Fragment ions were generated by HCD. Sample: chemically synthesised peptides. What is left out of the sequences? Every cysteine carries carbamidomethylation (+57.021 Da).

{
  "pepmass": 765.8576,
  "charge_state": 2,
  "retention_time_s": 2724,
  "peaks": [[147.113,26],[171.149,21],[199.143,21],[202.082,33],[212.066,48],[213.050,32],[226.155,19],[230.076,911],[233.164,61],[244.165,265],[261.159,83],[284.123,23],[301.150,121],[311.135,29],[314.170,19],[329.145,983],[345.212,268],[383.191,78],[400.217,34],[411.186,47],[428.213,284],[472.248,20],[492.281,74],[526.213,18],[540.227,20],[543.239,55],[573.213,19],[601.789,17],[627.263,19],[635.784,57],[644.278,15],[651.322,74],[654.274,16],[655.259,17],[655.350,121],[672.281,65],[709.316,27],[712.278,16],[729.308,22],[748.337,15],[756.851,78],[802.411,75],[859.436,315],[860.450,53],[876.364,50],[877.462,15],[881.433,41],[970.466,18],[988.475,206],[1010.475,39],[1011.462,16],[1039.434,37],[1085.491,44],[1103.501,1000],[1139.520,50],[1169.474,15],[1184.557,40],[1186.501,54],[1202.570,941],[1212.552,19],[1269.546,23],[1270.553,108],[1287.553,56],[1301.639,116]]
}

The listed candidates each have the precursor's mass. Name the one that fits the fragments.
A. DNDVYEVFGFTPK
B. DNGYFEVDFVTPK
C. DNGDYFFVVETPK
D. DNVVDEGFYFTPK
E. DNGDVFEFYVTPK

Best fit: D

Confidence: 99%
Fragment assignments:
147.113 y1 +K
244.165 y2 +P
345.212 y3 +T
492.281 y4 +F
802.411 y6 +FY
859.436 y7 +G
988.475 y8 +E
1103.501 y9 +D
1202.570 y10 +V
601.789 y10^2+
1301.639 y11 +V
651.322 y11^2+
230.076 b2 +DN
329.145 b3 +V
428.213 b4 +V
543.239 b5 +D
672.281 b6 +E
729.308 b7 +G
876.364 b8 +F
1039.434 b9 +Y
1186.501 b10 +F
1287.553 b11 +T
226.155 y2-H2O
970.466 y8-H2O
1085.491 y9-H2O
1184.557 y10-H2O
212.066 b2-H2O
213.050 b2-NH3
311.135 b3-H2O
411.186 b4-NH3
526.213 b5-NH3
654.274 b6-H2O
655.259 b6-NH3
712.278 b7-NH3
1169.474 b10-NH3
1269.546 b11-H2O
202.082 a2
301.150 a3
400.217 a4
756.851 p-H2O^2+
171.149 VV-CO internal
199.143 VV internal
314.170 VVD internal